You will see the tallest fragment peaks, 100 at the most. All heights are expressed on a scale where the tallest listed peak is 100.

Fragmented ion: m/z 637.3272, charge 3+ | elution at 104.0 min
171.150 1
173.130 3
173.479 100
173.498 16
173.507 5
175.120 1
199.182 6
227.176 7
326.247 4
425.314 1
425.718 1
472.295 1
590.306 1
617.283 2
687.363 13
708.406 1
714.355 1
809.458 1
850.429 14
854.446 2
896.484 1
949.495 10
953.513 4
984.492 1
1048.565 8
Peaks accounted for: y1 at 175.120; y5 at 708.406; y6 at 809.458; y7 at 896.484; y8 at 953.513; b2 at 227.176; y9-18 at 1048.565; a2 at 199.182
Match: LLDNWDSLGSTFTK(+58.01)VR
Confidence in the match: 35%
Alternative assignments: n/a
Neutral mass: 1908.960 Da

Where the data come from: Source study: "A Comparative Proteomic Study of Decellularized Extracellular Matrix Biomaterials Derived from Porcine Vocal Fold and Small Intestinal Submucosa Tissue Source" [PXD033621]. Sample species: Sus scrofa. Sample conditions: material: vocal fold; treatment: native (not decellularized). Proteins were cut into peptides with trypsin. What were the spectra measured on? Orbitrap Fusion.